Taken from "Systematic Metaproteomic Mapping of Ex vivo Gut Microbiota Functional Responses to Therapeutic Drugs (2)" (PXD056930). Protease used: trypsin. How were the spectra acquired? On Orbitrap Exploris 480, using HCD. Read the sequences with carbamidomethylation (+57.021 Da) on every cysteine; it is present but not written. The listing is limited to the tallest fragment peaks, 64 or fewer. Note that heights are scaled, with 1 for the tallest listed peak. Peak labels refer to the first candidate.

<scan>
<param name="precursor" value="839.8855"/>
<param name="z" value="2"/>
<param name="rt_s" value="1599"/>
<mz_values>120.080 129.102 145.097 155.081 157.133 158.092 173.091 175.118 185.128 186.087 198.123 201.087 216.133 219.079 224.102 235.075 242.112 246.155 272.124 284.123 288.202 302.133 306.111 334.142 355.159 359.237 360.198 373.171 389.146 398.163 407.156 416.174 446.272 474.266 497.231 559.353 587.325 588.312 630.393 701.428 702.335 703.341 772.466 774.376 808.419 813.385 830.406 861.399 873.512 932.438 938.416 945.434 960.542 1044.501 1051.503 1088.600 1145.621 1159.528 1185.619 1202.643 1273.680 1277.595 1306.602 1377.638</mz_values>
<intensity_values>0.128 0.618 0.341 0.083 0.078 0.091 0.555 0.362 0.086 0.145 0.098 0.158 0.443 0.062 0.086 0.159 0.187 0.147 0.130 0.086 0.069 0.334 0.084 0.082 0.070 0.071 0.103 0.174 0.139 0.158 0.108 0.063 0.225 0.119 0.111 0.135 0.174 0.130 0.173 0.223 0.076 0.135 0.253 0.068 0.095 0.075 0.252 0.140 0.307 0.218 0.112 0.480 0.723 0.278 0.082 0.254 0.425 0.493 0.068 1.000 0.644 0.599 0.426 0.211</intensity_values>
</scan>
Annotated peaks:
m/z 175.118: y1 +R
m/z 246.155: y2 +A
m/z 360.198: y3 +N
m/z 587.325: y5 +NI
m/z 830.406: y7 +QD
m/z 945.434: y8 +D
m/z 1044.501: y9 +V
m/z 1159.528: y10 +D
m/z 1306.602: y11 +F
m/z 1377.638: y12 +A
m/z 173.091: b2 +TA
m/z 302.133: b3 +E
m/z 373.171: b4 +A
m/z 158.092: y1-NH3
m/z 813.385: y7-NH3
m/z 155.081: b2-H2O
m/z 284.123: b3-H2O
m/z 355.159: b4-H2O
m/z 145.097: a2
m/z 272.124: internal-AEA
m/z 120.080: F immonium
Best hit: TAEAFDVDQDNINAR
Est. probability: 0.99
Could also be: none in contention
Modified residues: none; Molecular formula: C69H107N21O28; Calculated monoisotopic mass: 1677.7594 Da; Explained intensity: 35%; Cleavages seen: 11 of 14; Neutral mass: 1677.756 Da
Likely co-fragmented peptide: ATSM(ox)AGGQSTAAALSLAR (2+, m/z 840.43): y3 359.237, b4 407.156, y4 446.272, y5 559.353, y6 630.393, y7 701.428, y8 772.466, y9 873.512, y10 960.542, y11 1088.600, y12 1145.621, y13 1202.643, y14 1273.680